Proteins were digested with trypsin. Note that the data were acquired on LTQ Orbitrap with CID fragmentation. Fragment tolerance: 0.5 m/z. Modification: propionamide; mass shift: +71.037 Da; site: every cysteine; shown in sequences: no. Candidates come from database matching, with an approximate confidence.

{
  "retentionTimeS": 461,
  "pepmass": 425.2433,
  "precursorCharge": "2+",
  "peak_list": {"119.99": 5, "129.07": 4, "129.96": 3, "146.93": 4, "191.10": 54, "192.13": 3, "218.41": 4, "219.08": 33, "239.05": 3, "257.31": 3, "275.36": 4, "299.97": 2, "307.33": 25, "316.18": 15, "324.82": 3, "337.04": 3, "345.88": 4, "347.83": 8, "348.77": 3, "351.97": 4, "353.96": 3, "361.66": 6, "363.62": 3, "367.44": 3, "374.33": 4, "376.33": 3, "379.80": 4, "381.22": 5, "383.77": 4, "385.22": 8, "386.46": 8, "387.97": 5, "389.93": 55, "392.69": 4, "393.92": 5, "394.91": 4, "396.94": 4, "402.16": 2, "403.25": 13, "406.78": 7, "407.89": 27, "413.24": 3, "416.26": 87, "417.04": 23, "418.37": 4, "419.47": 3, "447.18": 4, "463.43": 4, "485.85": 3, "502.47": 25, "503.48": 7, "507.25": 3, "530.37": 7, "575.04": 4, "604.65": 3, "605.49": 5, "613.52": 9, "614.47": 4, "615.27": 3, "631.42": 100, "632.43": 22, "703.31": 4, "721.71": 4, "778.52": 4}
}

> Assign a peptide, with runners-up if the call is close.
AFEVQKK (prob. 99%)

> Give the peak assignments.
m/z 631.42: y5
m/z 416.26: prec-H2O++
m/z 389.93: y6++
m/z 191.10: a2
m/z 219.08: b2
m/z 307.33: y5-H2O++
m/z 502.47: y4
m/z 632.43: y5 13C
m/z 316.18: y5++
m/z 403.25: y3
m/z 385.22: y3-H2O
m/z 503.48: y4 13C
m/z 119.99: imm(F)
m/z 447.18: b4
m/z 129.07: y1-H2O
m/z 275.36: y2
m/z 778.52: y6
m/z 703.31: b6